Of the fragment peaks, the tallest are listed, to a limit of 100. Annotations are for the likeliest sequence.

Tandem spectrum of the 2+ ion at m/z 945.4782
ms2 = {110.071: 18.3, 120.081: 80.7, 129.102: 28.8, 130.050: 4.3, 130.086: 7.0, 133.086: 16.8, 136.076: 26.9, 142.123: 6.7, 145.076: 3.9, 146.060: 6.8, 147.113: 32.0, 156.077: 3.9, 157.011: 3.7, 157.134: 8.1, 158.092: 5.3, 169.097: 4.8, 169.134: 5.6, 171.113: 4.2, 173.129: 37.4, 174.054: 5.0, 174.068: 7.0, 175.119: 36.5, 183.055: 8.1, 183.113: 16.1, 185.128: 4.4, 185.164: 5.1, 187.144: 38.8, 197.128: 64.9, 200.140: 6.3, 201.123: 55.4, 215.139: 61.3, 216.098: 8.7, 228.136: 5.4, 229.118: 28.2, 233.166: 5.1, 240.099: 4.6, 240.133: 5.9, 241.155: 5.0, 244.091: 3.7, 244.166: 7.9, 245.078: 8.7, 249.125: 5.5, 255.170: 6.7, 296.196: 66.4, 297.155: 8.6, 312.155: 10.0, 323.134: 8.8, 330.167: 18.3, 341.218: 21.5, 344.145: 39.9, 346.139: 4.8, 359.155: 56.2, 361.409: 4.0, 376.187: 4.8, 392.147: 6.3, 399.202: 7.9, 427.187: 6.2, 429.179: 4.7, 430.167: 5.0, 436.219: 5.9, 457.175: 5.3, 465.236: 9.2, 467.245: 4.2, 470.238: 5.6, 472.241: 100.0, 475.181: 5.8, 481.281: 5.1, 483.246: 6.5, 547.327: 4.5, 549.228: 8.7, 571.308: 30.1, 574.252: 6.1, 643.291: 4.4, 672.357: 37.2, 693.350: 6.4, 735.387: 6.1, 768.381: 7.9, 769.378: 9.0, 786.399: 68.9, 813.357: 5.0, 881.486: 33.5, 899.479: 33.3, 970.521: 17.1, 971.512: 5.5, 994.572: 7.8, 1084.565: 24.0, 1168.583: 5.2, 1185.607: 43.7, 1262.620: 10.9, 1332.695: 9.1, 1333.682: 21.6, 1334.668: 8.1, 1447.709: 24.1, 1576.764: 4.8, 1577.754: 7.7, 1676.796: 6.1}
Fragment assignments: 472.241: y4 | 120.081: immonium F | 786.399: y7 | 296.196: b3-H2O | 197.128: b2-H2O | 215.139: b2 | 359.155: y3 | 201.123: int. TV | 1185.607: y11 | 344.145: int. VED | 187.144: a2 | 173.129: int. TV-CO | 672.357: y6 | 899.479: y8 | 147.113: y1 | 571.308: y5 | 129.102: y1-H2O | 229.118: int. VE | 1447.709: y13 | 1084.565: y10 | 330.167: int. TVE | 970.521: y9 | 183.113: int. TV-H2O | 312.155: int. TVE-H2O | 769.378: y7-NH3 | 216.098: int. TN | 245.078: int. ED | 157.134: int. AI-CO | 130.086: y1-NH3 | 200.140: int. IN-CO | 392.147: int. EDF | 249.125: int. FT | 228.136: int. IN | 1168.583: y11-NH3 | 1576.764: y14 | 185.128: int. AI
Plausible peptides:
1) LTVEDFTNAINTVIN[-17.0265]DK 0.70
Precursor neutral mass: 1888.942 Da

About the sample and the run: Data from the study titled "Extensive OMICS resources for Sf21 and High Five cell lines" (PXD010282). The study covers Spodoptera frugiperda and Trichoplusia ni. Experimental condition: strain: Sf21; material: cells; extract: tryptic peptides, high pH reversed-phase prefractionated; method: MaxQuant Andromeda peak list, HCD FTMS. Digest: trypsin. The software merged each recognised isotope cluster into one peak at charge 1.